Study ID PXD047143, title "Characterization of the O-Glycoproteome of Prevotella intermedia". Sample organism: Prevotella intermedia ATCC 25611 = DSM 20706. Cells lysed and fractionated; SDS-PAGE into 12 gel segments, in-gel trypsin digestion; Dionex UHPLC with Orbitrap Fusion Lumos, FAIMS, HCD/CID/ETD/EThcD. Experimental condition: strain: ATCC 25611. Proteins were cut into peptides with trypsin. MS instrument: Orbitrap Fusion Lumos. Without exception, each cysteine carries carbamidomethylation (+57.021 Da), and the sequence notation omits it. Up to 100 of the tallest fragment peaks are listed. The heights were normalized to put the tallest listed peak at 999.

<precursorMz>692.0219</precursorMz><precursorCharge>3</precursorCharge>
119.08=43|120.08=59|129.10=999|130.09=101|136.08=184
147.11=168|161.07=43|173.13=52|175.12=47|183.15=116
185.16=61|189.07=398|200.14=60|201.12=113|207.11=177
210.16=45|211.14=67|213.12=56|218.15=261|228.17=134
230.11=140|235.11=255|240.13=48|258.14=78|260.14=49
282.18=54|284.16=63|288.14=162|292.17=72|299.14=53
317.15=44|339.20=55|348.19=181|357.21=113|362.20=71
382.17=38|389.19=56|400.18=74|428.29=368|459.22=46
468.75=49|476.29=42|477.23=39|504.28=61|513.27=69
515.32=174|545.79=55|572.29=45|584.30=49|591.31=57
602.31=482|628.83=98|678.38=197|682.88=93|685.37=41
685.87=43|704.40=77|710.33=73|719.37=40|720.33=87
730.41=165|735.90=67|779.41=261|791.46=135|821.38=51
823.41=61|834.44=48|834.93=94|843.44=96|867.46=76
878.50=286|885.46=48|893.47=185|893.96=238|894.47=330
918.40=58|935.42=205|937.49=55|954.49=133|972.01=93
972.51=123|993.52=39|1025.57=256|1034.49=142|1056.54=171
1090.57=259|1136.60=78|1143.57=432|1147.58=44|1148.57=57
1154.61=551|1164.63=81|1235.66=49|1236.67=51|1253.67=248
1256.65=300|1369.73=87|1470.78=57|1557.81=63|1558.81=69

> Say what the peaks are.
147.11 (y1), 602.31 (y5), 730.41 (y6), 893.47 (y7), 1056.54 (y8), 1143.57 (y9), 572.29 (y9^2), 1256.65 (y10), 628.83 (y10^2), 1369.73 (y11), 685.37 (y11^2), 1470.78 (y12), 735.90 (y12^2), 1557.81 (y13), 779.41 (y13^2), 843.44 (y14^2), 893.96 (y15^2), 972.01 (y17^2), 189.07 (b2), 288.14 (b3), 389.19 (b4), 129.10 (y1-H2O), 130.09 (y1-NH3), 258.14 (y2-H2O), 584.30 (y5-H2O), 834.44 (y14-H2O^2), 834.93 (y14-NH3^2), 885.46 (y15-NH3^2), 161.07 (a2), 260.14 (a3), 299.14 (internal TQS-H2O), 317.15 (internal TQS), 136.08 (immonium Y), 685.87 (y11^2 iso1), 894.47 (y15^2 iso1), 972.51 (y17^2 iso1), 1558.81 (y13 iso1)

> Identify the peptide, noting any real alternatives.
MGVTQSTILSYYKPTQEK [99%]

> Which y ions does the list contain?
y1, y5, y6, y7, y8, y9, y10, y11, y12, y13, y14, y15 and y17.

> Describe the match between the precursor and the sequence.
That is an error of -0.7 ppm, since the calculated m/z is 692.0224.

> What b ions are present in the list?
b2, b3 and b4.

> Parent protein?
Zinc metalloprotease (rseP, A0A2D3LJ15), residues 318 to 335 (other genes whose proteins hold it: 2).